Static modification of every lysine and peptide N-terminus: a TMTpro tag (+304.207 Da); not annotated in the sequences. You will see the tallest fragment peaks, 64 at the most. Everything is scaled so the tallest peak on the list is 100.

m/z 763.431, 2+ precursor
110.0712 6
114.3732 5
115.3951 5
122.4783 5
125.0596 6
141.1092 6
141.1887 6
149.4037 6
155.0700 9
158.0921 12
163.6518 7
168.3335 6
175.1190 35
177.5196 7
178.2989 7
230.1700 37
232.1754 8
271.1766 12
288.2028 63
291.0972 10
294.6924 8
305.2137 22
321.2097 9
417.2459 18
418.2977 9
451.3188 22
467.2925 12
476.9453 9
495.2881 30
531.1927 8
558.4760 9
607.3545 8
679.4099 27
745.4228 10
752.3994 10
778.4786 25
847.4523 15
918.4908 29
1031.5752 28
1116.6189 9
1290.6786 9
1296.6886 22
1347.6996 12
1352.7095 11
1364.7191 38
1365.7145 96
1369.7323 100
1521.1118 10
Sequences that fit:
- W[Trp->Kynurenin]IAVTTEEIR	0.90
Calculated mass: 1524.8472 Da; Protein match: Titin (Ttn, A2ASS6); Location: 32660-32669; Measured neutral mass: 1524.847 Da; Residues whose order the peaks leave open: T5-E7
Peak labels:
175.1190: y(1)
288.2028: y(2)
417.2459: y(3)
847.4523: y(7)
918.4908: y(8)
1031.5752: y(9)
495.2881: b(1)
679.4099: b(3)
778.4786: b(4)
158.0921: y(1)-NH3
271.1766: y(2)-NH3
467.2925: a(1)
305.2137: intact tag

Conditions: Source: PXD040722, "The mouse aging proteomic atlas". Derived from Mus musculus. Conditions of this sample: strain: C57BL/6J; genotype: wild type; mixed in run: ages 6, 15, 24 and 30 months. The enzyme used for digestion was trypsin. Which instrument? Orbitrap Fusion Lumos.